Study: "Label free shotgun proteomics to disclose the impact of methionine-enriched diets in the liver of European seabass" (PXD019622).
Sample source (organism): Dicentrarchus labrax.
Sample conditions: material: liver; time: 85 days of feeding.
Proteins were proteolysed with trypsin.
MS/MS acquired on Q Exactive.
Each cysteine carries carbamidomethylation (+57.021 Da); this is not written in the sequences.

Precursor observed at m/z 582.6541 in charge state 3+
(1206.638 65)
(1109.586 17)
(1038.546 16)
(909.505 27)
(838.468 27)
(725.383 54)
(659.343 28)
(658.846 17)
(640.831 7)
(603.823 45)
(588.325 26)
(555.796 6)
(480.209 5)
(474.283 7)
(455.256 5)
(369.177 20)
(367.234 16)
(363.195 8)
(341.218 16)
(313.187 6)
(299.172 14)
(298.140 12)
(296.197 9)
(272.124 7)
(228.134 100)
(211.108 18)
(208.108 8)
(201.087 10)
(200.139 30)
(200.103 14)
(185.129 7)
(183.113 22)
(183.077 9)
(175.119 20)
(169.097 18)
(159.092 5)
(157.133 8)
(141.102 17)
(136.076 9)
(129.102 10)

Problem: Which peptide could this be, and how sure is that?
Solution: INLAQPAEAIHNWIR
Match probability: 99%

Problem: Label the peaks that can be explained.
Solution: 175.119 (y(1)), 474.283 (y(3)), 588.325 (y(4)), 725.383 (y(5)), 363.195 (y(5)²⁺), 838.468 (y(6)), 909.505 (y(7)), 455.256 (y(7)²⁺), 1038.546 (y(8)), 1109.586 (y(9)), 1206.638 (y(10)), 603.823 (y(10)²⁺), 228.134 (b(2)), 341.218 (b(3)), 658.846 (y(11)-H2O²⁺), 659.343 (y(11)-NH3²⁺), 211.108 (b(2)-NH3), 200.139 (a(2)), 141.102 (internal PA-CO), 157.133 (internal LA-CO), 169.097 (internal PA), 183.077 (internal AE-H2O), 185.129 (internal LA), 200.103 (internal AQ), 201.087 (internal AE), 272.124 (internal AEA), 298.140 (internal PAE), 299.172 (internal NLA), 313.187 (internal LAQ), 369.177 (internal PAEA), 159.092 (imm. W)

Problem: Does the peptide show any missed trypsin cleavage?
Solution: None present.

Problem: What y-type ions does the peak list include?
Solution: y1, y3, y4, y5, y6, y7, y8, y9 and y10.